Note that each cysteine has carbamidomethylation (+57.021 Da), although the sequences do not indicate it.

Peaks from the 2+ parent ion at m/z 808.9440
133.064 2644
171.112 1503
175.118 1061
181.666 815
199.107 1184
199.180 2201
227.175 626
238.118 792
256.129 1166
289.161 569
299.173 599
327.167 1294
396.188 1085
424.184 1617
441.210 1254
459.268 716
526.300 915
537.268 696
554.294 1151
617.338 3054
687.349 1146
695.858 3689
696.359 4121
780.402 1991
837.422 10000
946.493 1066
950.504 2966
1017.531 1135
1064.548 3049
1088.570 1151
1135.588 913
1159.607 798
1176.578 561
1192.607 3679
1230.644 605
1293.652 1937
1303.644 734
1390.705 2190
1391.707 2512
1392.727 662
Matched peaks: 175.118 (y1); 289.161 (y2); 459.268 (y4); 617.338 (y6); 780.402 (y7); 837.422 (y8); 950.504 (y9); 1064.548 (y10); 1135.588 (y11); 1192.607 (y12); 1293.652 (y13); 1390.705 (y14); 695.858 (y14++); 227.175 (b2); 687.349 (y14-NH3++); 199.180 (a2); 171.112 (internal LG); 199.107 (internal PT); 238.118 (internal PTG-H2O); 256.129 (internal PTG); 299.173 (internal ANL); 327.167 (internal PTGA); 441.210 (internal PTGAN); 554.294 (internal PTGANL); 696.359 (y14++ isotope); 1391.707 (y14 isotope)
Hits:
  LLPTGANLGYGTAVNR	near certain, 99%
PTMs: none
Chemical formula: C71H117N21O22
Monoisotopic mass: 1615.8682 Da
Bond coverage: 12 of 15
Protein: N-acetylglucosaminyl-diphospho-decaprenol L-rhamnosyltransferase (wbbL, P9WMY3)
Organism: Mycobacterium tuberculosis
Neutral mass: 1615.873 Da
Likely also present: SATQAAAATAESALGAAR (2+, m/z 809.41): 946.493 (y10); 1017.531 (y11); 1088.570 (y12); 1159.607 (y13); 1230.644 (y14)

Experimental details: The specimen is from Mycobacterium tuberculosis H37Rv. Enzymatic digestion was performed using trypsin. MS/MS acquired on Orbitrap Eclipse.